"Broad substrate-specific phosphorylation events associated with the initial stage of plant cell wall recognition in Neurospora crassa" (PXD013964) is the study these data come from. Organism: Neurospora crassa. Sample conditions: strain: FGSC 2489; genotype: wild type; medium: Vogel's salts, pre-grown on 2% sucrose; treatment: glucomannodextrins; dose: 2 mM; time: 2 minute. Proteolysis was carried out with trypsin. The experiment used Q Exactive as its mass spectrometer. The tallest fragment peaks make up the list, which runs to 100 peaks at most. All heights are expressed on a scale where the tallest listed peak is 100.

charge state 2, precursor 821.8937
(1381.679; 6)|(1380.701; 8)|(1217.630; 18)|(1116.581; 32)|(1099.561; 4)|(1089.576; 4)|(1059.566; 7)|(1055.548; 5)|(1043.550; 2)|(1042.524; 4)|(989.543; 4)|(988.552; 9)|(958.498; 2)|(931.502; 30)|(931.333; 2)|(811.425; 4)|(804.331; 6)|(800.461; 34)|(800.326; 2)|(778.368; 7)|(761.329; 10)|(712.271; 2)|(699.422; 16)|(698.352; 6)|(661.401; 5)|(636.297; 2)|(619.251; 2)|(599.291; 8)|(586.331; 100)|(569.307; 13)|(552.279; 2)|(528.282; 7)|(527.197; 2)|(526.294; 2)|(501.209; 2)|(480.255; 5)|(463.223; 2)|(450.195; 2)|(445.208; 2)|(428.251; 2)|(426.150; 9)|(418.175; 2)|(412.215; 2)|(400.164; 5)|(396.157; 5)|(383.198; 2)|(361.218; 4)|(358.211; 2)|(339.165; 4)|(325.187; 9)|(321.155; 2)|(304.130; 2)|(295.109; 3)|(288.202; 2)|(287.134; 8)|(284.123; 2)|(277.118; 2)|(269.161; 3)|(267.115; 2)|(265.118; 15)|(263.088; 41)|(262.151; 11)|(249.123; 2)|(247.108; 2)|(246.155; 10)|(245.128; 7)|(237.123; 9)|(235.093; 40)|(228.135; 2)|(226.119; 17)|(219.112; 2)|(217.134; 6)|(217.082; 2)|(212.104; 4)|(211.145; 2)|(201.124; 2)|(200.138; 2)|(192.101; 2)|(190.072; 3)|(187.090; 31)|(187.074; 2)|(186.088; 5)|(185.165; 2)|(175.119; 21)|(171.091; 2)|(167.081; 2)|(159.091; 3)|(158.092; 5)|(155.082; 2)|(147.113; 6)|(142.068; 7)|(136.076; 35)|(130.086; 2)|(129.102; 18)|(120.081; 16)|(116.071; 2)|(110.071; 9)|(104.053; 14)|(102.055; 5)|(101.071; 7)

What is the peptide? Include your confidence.
MMYTGQMTIPQVSR (confidence 99%)

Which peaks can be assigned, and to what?
imm Q: 101.071
imm M: 104.053
imm Y: 136.076
y1-NH3: 158.092
y1: 175.119
int(GQ): 186.088
int(QV-CO): 200.138
int(IP): 211.145
int(PQ): 226.119
int(QV): 228.135
a2: 235.093
int(YT-CO): 237.123
int(YT-H2O): 247.108
y2: 262.151
b2: 263.088
int(YT): 265.118
int(MY-CO): 267.115
int(TGQ): 287.134
int(MY): 295.109
int(PQV): 325.187
y3: 361.218
int(MYT): 396.157
int(TGQM): 418.175
b3: 426.150
int(YTGQ): 450.195
b4: 527.197
y5-NH3: 569.307
y5: 586.331
y7: 800.461
y8: 931.502
y9: 1059.566
y10-NH3: 1099.561
y10: 1116.581
y11: 1217.630
y12: 1380.701

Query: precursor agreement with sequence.
Error +3.1 ppm vs. calculated m/z 821.8911.